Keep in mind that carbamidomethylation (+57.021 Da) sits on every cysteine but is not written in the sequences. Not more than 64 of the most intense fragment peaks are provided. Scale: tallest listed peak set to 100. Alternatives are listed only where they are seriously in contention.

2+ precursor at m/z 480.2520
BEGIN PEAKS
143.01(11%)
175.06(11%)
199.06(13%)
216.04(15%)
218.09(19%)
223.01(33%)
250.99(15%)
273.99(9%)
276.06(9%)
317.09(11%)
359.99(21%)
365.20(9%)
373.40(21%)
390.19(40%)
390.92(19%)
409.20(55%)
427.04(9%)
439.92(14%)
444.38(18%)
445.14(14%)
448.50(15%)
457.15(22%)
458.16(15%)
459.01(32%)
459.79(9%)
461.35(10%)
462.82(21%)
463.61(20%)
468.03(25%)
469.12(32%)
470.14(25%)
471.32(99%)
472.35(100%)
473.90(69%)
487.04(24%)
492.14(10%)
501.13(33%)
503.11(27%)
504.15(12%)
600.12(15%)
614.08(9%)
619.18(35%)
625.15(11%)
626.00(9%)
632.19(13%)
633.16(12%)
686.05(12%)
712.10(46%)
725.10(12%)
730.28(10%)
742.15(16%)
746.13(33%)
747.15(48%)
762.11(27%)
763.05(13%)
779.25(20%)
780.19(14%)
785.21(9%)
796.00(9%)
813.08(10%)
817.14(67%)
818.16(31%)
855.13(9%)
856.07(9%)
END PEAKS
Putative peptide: AAANEWVAK, confident, 99%
Modifications: none
Backbone bonds with an ion: 7 of 8
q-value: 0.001
Identified fragments: {"precursor-H2O++": 471.32, "y7+": 817.14, "y7++": 409.20, "y6+": 746.13, "y7+ isotope": 818.16, "y4+": 503.11, "b5+": 457.15, "y2+": 218.09, "b7+": 742.15, "b5-NH3+": 439.92, "y5+": 632.19, "b7-NH3+": 725.10, "y3+": 317.09, "b6-H2O+": 625.15, "b2+": 143.01, "b8+": 813.08}

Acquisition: enzyme=trypsin. Fragment ions were generated by CID. Fragment m/z values are accurate only to about 0.5.